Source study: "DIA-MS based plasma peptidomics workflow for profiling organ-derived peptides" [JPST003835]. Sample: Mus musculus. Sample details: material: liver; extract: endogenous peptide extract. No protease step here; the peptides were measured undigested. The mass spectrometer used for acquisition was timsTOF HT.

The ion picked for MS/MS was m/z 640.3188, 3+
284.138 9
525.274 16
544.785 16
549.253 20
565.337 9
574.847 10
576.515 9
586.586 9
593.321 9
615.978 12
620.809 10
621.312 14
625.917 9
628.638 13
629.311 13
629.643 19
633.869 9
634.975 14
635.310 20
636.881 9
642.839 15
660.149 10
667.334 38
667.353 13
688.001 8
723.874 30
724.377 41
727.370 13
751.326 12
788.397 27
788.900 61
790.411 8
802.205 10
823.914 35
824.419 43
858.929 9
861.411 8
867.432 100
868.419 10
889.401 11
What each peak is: {"y3": 284.138, "y5": 549.253, "y17+++": 621.312, "y12++": 667.334, "y13++": 723.874, "y13++ M+1": 724.377, "y7": 751.326, "y14++": 788.397, "y15++": 823.914, "y15++ M+1": 824.419, "y16++": 867.432}
Call: GQSAELFVAKHAMHQAGH (high, 90%)
PTMs: none; Precursor mass error: +4.0 ppm; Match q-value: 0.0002; Source protein: U3 small nucleolar RNA-associated protein 6 homolog (Utp6, Q8VCY6); Order not shown by the fragments: F7-H11, A12-M13, H14-Q15, A16-H18